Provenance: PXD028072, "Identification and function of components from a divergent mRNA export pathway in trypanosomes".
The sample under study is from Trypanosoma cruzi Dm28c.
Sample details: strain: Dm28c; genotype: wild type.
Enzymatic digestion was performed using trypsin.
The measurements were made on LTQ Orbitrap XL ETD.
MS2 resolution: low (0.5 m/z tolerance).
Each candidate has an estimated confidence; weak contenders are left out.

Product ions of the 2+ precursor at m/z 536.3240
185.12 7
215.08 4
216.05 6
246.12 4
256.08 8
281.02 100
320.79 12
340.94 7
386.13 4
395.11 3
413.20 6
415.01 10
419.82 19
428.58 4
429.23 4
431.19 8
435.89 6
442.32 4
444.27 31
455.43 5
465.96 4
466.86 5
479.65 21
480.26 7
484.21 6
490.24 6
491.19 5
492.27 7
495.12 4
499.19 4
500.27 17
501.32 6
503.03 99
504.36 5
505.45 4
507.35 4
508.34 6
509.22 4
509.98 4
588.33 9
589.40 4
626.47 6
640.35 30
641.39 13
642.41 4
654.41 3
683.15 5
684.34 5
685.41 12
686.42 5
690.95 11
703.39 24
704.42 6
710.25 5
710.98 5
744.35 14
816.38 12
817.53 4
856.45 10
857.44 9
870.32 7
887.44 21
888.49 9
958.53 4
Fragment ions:
444.27 → y8²⁺
703.39 → y6
479.65 → y9²⁺
887.44 → y8
500.27 → y4-NH3
685.41 → y6-H2O
816.38 → y7
588.33 → y5
888.49 → y8 isotope
256.08 → b3
185.12 → b2
704.42 → y6 isotope
501.32 → y4-NH3 isotope
484.21 → b5
686.42 → y6-H2O isotope
684.34 → b7
958.53 → y9
589.40 → y5 isotope
817.53 → y7 isotope
Shortlist:
  IAAIDAEIKK: 0.99
Elemental formula: C48H86N12O15
Monoisotopic mass: 1070.6336 Da
Mass error: -0.1 ppm
Matched intensity: 30%
Bond coverage: 6 of 9
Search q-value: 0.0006
Source protein: CAAX prenyl protease (TCDM_01645, V5DQF4)
Protein positions: 417-426
Residues whose order the peaks leave open: A6-E7, I8-K10